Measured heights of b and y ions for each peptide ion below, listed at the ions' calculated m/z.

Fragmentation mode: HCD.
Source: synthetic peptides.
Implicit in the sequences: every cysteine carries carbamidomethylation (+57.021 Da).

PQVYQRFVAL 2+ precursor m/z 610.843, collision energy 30
132.102 19 y(1)
203.139 18 y(2)
226.119 100 b(2)
325.187 29 b(3)
386.709 14 b(6)^2
460.243 33 b(7)^2
488.250 4 b(4)
509.777 27 b(8)^2
545.296 21 b(9)^2
733.436 16 y(6)
772.410 4 b(6)
896.499 58 y(7)
919.478 6 b(7)
995.567 81 y(8)
1018.547 11 b(8)
1089.584 8 b(9)
1123.626 22 y(9)

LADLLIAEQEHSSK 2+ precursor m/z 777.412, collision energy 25
147.113 3 y(1)
185.128 4 b(2)
234.145 5 y(2)
300.155 39 b(3)
321.177 14 y(3)
413.239 48 b(4)
458.236 11 y(4)
514.754 3 y(9)^2
526.324 57 b(5)
571.296 5 y(10)^2
587.278 8 y(5)
627.838 14 y(11)^2
639.408 22 b(6)
685.352 27 y(12)^2
710.445 7 b(7)
715.337 14 y(6)
720.870 10 y(13)^2
839.487 4 b(8)
844.380 33 y(7)
915.417 100 y(8)
967.546 2 b(9)
1028.501 94 y(9)
1096.589 3 b(10)
1141.585 34 y(10)
1233.647 8 b(11)
1254.669 4 y(11)
1320.679 4 b(12)
1369.696 5 y(12)
1407.711 3 b(13)

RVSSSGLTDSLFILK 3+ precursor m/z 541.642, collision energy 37
147.113 15 y(1)
260.197 16 y(2)
343.209 2 b(3)
373.281 9 y(3)
394.717 6 b(8)^2
430.241 4 b(4)
517.273 7 b(5)
520.349 15 y(4)
574.294 100 b(6)
633.433 5 y(5)
687.378 32 b(7)
720.465 18 y(6)
788.426 2 b(8)
835.492 16 y(7)
903.453 2 b(9)
936.540 13 y(8)
990.485 3 b(10)
1103.569 2 b(11)

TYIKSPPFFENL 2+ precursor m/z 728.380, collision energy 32
132.102 10 y(1)
246.145 42 y(2)
265.118 100 b(2)
345.695 4 b(6)^2
375.187 5 y(3)
378.202 18 b(3)
394.221 11 b(7)^2
467.755 6 b(8)^2
506.297 8 b(4)
522.256 5 y(4)
541.289 7 b(9)^2
593.329 34 b(5)
605.811 4 b(10)^2
690.382 13 b(6)
766.377 8 y(6)
787.435 4 b(7)
863.430 51 y(7)
934.503 64 b(8)
950.462 10 y(8)
1078.557 18 y(9)
1081.572 25 b(9)
1191.641 19 y(10)
1210.614 18 b(10)
1324.657 3 b(11)

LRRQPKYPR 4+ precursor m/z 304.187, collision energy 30
136.589 6 y(2)^2
175.119 52 y(1)
213.650 13 b(3)^2
260.505 1 b(6)^3
270.192 2 b(2)
272.172 100 y(2)
277.680 25 b(4)^2
314.859 7 b(7)^3
326.206 13 b(5)^2
390.254 55 b(6)^2
426.294 7 b(3)
435.235 14 y(3)
563.330 1 y(4)
651.405 1 b(5)

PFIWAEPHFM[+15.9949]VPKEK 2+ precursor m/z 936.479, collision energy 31
147.113 2 y(1)
245.128 100 b(2)
276.155 7 y(2)
358.213 52 b(3)
404.250 4 y(3)
501.303 50 y(4)
544.292 13 b(4)
564.797 6 y(9)^2
615.329 19 b(5)
664.837 2 y(11)^2
744.372 21 b(6)
747.407 6 y(6)
757.877 13 y(12)^2
814.419 12 y(13)^2
841.424 2 b(7)
863.427 3 b(14)^2
887.953 3 y(14)^2
894.475 8 y(7)
978.483 3 b(8)
1031.534 4 y(8)
1125.552 4 b(9)
1128.587 53 y(9)
1257.630 11 y(10)
1272.587 6 b(10)
1328.667 19 y(11)
1371.655 9 b(11)
1514.746 16 y(12)
1627.830 2 y(13)